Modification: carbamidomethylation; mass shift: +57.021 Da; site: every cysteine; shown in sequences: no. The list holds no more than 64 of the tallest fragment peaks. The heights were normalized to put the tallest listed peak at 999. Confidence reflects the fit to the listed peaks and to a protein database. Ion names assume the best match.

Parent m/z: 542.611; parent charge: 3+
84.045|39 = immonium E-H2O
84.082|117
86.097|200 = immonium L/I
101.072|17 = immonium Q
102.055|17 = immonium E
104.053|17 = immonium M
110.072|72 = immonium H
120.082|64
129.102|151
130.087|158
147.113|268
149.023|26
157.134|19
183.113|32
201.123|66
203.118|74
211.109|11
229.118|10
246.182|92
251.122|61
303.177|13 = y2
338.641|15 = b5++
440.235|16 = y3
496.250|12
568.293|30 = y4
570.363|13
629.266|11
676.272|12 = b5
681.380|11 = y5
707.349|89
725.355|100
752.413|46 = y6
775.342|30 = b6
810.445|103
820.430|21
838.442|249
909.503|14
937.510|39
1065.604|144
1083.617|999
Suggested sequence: M(ox)DREQVVALQHQR, probability 90%
PTMs: oxidation on M1
Calculated mass: 1624.8104 Da
Explained intensity: 15%
Bond coverage: 7 of 12
Measured neutral mass: 1624.811 Da

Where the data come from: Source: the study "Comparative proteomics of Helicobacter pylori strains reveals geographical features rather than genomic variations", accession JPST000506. Sample conditions: organism: Helicobacter pylori. The protease used was trypsin.